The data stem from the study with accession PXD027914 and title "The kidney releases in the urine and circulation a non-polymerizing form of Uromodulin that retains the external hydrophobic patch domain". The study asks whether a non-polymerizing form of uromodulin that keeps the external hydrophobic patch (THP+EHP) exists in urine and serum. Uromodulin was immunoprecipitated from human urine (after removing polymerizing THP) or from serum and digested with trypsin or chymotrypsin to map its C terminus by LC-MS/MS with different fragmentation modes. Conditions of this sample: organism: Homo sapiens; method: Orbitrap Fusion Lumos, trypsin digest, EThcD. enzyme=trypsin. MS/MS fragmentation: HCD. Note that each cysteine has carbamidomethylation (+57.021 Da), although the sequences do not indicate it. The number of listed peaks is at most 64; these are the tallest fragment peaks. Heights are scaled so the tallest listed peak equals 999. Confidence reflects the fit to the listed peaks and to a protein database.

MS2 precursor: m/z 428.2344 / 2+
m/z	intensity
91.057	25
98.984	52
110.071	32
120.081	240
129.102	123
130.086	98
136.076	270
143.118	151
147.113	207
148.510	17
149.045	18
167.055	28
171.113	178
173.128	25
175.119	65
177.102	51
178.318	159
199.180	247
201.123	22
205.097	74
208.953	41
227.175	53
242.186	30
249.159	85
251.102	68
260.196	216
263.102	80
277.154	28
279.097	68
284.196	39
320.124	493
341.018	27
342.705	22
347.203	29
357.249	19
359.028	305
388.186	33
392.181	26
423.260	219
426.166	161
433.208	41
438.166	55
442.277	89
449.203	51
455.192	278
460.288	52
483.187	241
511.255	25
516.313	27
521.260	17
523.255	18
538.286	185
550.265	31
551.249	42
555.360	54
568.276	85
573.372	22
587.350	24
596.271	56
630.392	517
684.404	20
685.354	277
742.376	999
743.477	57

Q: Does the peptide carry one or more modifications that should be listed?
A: Nope.

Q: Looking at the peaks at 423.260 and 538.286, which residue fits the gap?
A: The residue mass of aspartate (D) is 115.027, which matches the gap of 115.026.

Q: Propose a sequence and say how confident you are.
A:
  LGFDYIK | 0.99

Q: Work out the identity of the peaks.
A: imm(F) = 120.081, y1-18 = 129.102, y1-17 = 130.086, imm(Y) = 136.076, a2 = 143.118, y1 = 147.113, b2 = 171.113, int. GF-28 = 177.102, int. GF = 205.097, y2-18 = 242.186, int. YI-28 = 249.159, int. DY-28 = 251.102, y2 = 260.196, int. FD = 263.102, int. YI = 277.154, int. DY = 279.097, int. GFD = 320.124, int. DYI = 392.181, y3 = 423.260, int. FDY = 426.166, b4 = 433.208, int. GFDY = 483.187, y4-17 = 521.260, y4 = 538.286, a5 = 568.276, b5 = 596.271, y5 = 685.354, y6 = 742.376

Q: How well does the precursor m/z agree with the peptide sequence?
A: theoretical_mz=428.2342; error=+0.5 ppm.

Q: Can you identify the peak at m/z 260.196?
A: m/z 260.196 is labelled y2, which refers to the last 2 residues (IK), charge 1+.

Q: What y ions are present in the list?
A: y1, y2, y3, y4, y5 and y6.

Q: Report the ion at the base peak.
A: It is y6 at m/z 742.376: the last 6 residues (GFDYIK), charge 1+.